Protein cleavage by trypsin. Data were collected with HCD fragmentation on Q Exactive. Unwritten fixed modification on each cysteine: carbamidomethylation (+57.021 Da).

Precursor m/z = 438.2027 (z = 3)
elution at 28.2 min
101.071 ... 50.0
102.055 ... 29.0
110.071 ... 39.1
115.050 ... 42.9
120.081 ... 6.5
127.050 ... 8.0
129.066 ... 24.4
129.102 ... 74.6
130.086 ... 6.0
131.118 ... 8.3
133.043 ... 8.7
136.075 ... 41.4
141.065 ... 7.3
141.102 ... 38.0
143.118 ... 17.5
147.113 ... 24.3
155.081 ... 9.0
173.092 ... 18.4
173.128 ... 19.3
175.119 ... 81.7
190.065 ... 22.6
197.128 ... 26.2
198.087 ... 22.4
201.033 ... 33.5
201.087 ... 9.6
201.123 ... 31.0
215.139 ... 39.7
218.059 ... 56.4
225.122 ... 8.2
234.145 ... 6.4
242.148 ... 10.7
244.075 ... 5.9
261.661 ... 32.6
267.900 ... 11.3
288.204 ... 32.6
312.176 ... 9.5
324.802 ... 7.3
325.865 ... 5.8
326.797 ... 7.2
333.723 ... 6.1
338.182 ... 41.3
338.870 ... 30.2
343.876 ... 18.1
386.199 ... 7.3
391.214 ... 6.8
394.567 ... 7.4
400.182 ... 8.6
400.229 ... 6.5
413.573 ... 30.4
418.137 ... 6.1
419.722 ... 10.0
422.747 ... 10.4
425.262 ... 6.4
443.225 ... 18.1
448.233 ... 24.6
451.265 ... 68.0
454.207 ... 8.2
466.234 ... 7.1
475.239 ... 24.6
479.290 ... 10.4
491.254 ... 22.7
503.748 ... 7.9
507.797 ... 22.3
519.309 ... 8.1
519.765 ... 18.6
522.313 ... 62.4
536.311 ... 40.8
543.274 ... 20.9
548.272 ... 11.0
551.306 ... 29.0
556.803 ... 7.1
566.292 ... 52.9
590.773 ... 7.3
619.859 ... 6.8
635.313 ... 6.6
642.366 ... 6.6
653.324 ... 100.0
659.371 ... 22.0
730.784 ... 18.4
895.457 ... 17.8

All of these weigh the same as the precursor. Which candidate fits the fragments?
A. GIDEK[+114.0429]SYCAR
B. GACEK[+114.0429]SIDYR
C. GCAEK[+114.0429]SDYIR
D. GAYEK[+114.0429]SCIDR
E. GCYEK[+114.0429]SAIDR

Answer: C
Matched b and y ions: 2 for A, 8 for B, 10 for C, 2 for D and 3 for E.

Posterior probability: 0.99
Annotation: 102.055 imm(E), 133.043 imm(C(cam)), 136.075 imm(Y), 175.119 y1, 190.065 a2, 218.059 b2, 288.204 y2, 418.137 b4, 443.225 int. AEK[+114.0429], 448.233 y6++, 451.265 y3, 503.748 y7-H2O++, 548.272 y8++, 566.292 y4, 635.313 y5-H2O, 653.324 y5, 895.457 y6